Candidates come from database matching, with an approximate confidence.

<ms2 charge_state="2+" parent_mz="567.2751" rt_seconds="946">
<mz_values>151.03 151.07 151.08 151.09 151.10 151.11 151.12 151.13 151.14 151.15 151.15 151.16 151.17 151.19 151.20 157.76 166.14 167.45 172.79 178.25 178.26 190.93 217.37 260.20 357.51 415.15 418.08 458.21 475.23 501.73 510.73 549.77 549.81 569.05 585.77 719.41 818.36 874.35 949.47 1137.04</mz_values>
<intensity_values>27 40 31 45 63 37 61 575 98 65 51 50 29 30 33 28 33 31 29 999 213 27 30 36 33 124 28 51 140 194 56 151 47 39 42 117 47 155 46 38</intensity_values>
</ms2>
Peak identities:
ion	m/z
y2+	260.20
b4+	415.15
y8++	475.23
b9++	501.73
y6+	719.41
b8+	874.35
Ranking:
1. SPDDSRTDKL: 90%
Chemical formula: C45H76N14O20
Explained intensity: 19%
Cleavages seen: 4 of 9
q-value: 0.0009
Precursor neutral mass: 1132.536 Da
Order not fixed by the main ion series: S1-P2, S5-D8

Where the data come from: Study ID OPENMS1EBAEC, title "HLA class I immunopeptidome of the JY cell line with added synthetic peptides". The sample was taken from Homo sapiens. Experimental condition: strain: JY cell line. No protease digestion was performed before the peptides were measured. Fragmentation = CID.